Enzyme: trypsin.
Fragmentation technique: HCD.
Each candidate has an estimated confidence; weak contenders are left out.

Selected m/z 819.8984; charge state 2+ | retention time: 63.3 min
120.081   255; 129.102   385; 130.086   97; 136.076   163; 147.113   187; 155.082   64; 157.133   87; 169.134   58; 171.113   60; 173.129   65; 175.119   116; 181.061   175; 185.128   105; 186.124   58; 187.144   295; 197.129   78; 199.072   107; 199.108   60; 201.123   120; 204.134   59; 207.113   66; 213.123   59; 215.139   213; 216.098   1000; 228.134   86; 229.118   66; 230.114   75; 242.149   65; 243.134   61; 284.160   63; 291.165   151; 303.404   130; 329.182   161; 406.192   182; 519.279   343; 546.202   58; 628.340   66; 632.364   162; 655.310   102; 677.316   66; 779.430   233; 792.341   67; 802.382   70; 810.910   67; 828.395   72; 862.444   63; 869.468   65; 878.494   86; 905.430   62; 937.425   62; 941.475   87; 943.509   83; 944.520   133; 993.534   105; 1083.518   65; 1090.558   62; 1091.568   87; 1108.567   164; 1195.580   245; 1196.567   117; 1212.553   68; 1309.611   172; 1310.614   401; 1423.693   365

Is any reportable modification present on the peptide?
Reportable modification: yes; deamidation on N6.

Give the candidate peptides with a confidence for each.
{"SQLDSN[Deamidated]DVFILDSGK": 0.99}

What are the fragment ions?
120.081 [immonium F], 129.102 [y(1)-H2O], 130.086 [y(1)-NH3], 147.113 [y(1)], 186.124 [y(2)-H2O], 199.072 [b(2)-NH3], 201.123 [int(LD-CO)], 204.134 [y(2)], 216.098 [b(2)], 229.118 [int(LD)], 242.149 [int(QL)], 291.165 [y(3)], 329.182 [b(3)], 406.192 [y(4)], 519.279 [y(5)], 632.364 [y(6)], 779.430 [y(7)], 878.494 [y(8)], 993.534 [y(9)], 1090.558 [y(10)-H2O], 1108.567 [y(10)], 1195.580 [y(11)], 1310.614 [y(12)], 1423.693 [y(13)]